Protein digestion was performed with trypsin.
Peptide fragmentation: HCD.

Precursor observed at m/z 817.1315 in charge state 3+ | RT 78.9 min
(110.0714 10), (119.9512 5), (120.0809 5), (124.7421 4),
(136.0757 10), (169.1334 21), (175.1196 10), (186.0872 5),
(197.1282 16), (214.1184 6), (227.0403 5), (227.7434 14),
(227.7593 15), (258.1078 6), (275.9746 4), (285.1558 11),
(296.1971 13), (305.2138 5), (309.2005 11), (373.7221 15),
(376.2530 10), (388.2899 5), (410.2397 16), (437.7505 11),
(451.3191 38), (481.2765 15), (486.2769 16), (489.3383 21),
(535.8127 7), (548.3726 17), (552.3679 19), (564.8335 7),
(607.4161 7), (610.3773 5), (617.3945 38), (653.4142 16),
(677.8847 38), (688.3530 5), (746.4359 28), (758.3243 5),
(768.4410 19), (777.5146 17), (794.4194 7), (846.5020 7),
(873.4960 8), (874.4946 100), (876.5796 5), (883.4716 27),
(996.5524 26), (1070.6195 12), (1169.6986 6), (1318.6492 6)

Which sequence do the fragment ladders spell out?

For the precursor at m/z 817.1315 in charge state 3+, the neutral mass is 2448.373 Da.

y ions read from the C-terminal end; the starting point is water plus a proton (19.018):
y1 451.3191: +432.3013 = K(+304.21)
y2 552.3679: +101.0488 = T
y3 653.4142: +101.0463 = T
y4 768.4410: +115.0268 = D
y5 883.4716: +115.0306 = D
y6 996.5524: +113.0808 = L/I
From the final y ion to the full peptide (MH+): 1452.83 = an unresolved gap

Beginning at a proton (1.007), read the b ions from the N-terminus:
b1 376.2530: +375.2457 = A with the terminal +304.21
b2 489.3383: +113.0853 = L/I
b3 617.3945: +128.0562 = Q
b4 746.4359: +129.0414 = E
b5 874.4946: +128.0587 = Q
b7 1070.6195: +196.1249 = perhaps P + V (order unknown)
b8 1169.6986: +99.0791 = V

From b 1169.6986, y 996.5524 and the neutral mass: 284.14 = perhaps F + H (order unknown)

Combined: (+304.21)-ALQEQ[gap 196.1249]V[gap 284.14]LDDTTK(+304.21). These steps give only the mass of each gap. L is written for L/I.

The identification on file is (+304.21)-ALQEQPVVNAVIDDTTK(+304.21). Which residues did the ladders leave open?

PV accounts for the 196.1249 gap (calc. 196.121).
NAV accounts for the 284.14 gap (calc. 284.148).
Whole peptide: calculated 2448.372 Da, measured 2448.373.

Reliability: 99%
Ions assigned:
451.3191 → y_1
552.3679 → y_2
653.4142 → y_3
768.4410 → y_4
883.4716 → y_5
996.5524 → y_6
376.2530 → b_1
489.3383 → b_2
617.3945 → b_3
746.4359 → b_4
874.4946 → b_5
1070.6195 → b_7
1169.6986 → b_8
846.5020 → a_5
169.1334 → internal-PV-CO
186.0872 → internal-NA
197.1282 → internal-PV
214.1184 → internal-VN
258.1078 → internal-QE
285.1558 → internal-VNA
296.1971 → internal-PVV
410.2397 → internal-PVVN
481.2765 → internal-PVVNA
305.2138 → intact tag